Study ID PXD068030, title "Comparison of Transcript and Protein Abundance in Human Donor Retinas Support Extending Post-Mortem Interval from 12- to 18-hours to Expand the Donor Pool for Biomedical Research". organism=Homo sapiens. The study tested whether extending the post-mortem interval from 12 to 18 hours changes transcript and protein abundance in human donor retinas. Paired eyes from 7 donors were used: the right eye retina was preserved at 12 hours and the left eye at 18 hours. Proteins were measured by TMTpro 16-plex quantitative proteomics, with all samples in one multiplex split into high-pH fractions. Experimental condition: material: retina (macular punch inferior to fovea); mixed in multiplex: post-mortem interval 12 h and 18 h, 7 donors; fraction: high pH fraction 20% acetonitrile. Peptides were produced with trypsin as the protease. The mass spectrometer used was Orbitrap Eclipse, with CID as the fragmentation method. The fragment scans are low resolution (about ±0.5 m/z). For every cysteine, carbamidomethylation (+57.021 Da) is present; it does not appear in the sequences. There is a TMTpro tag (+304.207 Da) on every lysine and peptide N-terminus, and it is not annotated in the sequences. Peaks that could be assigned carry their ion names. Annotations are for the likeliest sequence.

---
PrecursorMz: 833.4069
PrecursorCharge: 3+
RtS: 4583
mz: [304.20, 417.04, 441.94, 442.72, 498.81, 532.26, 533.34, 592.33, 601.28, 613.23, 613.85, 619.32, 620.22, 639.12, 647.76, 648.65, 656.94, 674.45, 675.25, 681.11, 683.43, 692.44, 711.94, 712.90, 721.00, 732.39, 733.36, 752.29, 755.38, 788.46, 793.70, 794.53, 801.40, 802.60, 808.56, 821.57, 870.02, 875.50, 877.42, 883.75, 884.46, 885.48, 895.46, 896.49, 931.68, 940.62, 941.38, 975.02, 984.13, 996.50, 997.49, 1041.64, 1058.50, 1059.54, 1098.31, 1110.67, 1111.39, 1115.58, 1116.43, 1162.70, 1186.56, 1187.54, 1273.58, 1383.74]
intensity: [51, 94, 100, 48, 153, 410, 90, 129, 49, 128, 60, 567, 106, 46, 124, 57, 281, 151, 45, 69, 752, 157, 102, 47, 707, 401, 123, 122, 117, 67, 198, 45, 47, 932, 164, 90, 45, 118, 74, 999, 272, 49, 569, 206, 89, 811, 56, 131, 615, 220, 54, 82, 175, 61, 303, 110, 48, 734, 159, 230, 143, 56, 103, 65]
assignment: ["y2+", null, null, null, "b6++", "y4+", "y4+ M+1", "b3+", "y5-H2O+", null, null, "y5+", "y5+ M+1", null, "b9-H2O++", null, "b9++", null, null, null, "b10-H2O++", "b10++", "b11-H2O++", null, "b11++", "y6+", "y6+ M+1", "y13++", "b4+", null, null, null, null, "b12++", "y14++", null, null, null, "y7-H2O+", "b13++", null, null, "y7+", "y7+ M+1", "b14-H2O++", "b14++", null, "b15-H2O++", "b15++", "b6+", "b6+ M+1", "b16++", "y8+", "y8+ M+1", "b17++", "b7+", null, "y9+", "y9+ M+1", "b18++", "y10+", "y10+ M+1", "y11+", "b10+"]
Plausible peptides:
#1 ASEYQLNDSAGYYLSDLER	very strong, 99%
Theoretical neutral mass: 2497.1934 Da
Error: +2.2 ppm
Matched intensity: 86%
Cleavages seen: 16 of 18
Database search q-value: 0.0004
Order not fixed by the main ion series: A1-E3